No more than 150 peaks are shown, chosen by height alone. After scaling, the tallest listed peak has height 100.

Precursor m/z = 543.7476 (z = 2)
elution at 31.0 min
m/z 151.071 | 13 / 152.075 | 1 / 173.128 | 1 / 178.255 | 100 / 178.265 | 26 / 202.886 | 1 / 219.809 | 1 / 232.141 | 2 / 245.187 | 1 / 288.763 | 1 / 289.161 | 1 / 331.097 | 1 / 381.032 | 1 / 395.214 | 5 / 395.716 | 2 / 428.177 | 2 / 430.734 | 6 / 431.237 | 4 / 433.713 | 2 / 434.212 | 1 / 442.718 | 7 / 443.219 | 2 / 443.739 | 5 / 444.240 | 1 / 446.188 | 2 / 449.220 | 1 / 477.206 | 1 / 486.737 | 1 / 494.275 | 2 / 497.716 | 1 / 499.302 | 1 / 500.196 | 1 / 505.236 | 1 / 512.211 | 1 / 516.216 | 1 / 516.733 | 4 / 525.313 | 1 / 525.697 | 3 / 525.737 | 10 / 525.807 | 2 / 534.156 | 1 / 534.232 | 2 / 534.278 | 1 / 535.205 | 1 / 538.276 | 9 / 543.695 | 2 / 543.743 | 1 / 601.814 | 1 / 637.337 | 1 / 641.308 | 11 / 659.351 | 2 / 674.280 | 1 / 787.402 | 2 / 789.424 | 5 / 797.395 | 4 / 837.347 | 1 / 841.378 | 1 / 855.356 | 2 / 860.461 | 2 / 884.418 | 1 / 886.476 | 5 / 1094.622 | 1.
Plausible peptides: {"DSSGVM(+15.99)VYGR": "90%"}
Molecular formula: C44H71N13O17S
Monoisotopic mass: 1085.4812 Da
Precursor mass error: -0.5 ppm
Bonds covered: 5 of 9
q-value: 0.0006
Protein match: Dystrobrevin alpha (DTNA, Q9Y4J8)
Neutral mass: 1085.481 Da
Ions assigned:
* 232.141 = y_2
* 428.177 = b_5-H2O
* 433.713 = y_8-H2O(2+)
* 434.212 = y_8-H2O(2+)+i
* 442.718 = y_8(2+)
* 443.219 = y_8(2+)+i
* 446.188 = b_5
* 494.275 = y_4
* 641.308 = y_5
* 674.280 = b_7-H2O
* 797.395 = y_7
* 837.347 = b_8-H2O
* 855.356 = b_8

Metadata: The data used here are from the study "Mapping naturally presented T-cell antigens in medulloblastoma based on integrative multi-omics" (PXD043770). The material is from Homo sapiens. Conditions of this sample: material: brain tumor tissue; clinical group: medulloblastoma; extract: HLA class I immunoprecipitation (W6/32). Enzyme: none (no digestion step). Instrument = Orbitrap Fusion Lumos; fragmentation = CID.